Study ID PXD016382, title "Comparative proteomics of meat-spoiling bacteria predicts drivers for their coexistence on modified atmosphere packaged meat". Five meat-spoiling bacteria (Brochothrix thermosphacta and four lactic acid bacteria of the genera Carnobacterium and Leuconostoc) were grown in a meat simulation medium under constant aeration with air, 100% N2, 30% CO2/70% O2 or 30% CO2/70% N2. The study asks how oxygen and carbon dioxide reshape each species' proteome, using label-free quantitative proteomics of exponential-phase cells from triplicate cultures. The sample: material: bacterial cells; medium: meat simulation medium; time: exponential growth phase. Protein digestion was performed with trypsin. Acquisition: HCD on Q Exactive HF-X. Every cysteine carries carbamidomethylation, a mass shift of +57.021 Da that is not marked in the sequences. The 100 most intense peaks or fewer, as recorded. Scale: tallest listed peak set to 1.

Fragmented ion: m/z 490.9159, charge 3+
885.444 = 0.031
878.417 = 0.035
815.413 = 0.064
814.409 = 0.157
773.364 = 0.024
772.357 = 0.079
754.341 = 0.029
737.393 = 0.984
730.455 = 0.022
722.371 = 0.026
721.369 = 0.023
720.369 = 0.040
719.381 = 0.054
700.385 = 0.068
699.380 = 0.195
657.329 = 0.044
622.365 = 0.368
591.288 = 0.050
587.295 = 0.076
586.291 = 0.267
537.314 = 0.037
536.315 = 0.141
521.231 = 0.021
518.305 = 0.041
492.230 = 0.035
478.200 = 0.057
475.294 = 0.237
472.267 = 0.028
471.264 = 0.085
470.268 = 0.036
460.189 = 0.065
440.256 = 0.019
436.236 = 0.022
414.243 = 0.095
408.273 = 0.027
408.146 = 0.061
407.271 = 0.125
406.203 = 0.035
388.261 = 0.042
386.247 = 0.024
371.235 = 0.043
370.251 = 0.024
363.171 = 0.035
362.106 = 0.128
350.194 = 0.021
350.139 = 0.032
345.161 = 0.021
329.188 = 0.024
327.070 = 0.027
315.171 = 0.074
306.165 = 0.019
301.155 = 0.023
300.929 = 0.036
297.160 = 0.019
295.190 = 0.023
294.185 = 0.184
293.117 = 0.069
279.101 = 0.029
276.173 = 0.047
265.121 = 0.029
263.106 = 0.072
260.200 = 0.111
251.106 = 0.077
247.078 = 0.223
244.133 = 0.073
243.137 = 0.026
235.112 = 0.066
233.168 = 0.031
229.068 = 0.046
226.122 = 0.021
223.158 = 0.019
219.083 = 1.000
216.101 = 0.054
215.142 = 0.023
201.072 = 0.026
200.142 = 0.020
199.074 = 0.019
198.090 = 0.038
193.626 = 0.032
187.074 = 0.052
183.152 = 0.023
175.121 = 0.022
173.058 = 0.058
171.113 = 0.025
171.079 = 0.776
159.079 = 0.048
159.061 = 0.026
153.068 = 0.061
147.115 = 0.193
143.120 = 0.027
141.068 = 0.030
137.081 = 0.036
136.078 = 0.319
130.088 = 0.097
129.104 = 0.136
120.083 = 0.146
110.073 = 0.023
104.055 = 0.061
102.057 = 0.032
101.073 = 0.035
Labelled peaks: 147.115 -> y(1), 294.185 -> y(2), 407.271 -> y(3), 536.315 -> y(4), 699.380 -> y(5), 350.194 -> y(5) 2+, 814.409 -> y(6), 885.444 -> y(7), 244.133 -> b(2), 315.171 -> b(3), 414.243 -> b(4), 471.264 -> b(5), 586.291 -> b(6), 657.329 -> b(7), 772.357 -> b(8), 129.104 -> y(1)-H2O, 130.088 -> y(1)-NH3, 276.173 -> y(2)-H2O, 518.305 -> y(4)-H2O, 226.122 -> b(2)-H2O, 297.160 -> b(3)-H2O, 754.341 -> b(8)-H2O, 386.247 -> a(4), 350.139 -> internal ADY, 406.203 -> internal YEL, 408.146 -> internal DYE, 521.231 -> internal DYEL, 102.057 -> imm. E, 120.083 -> imm. F, 136.078 -> imm. Y, 137.081 -> imm. Y isotope, 295.190 -> y(2) isotope, 408.273 -> y(3) isotope, 472.267 -> b(5) isotope, 537.314 -> y(4) isotope, 587.295 -> b(6) isotope, 700.385 -> y(5) isotope, 773.364 -> b(8) isotope, 815.413 -> y(6) isotope
Proposed peptide: KDAVGDADYELFK, 99%
Modifications: none; Molecular formula: C66H99N15O23; Calculated mass: 1469.7038 Da; Precursor mass error: +15.0 ppm; Share of listed intensity explained: 36%; Cleavages seen: 11 of 12; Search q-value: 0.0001; Protein's organism: Brochothrix thermosphacta; Observed mass: 1469.726 Da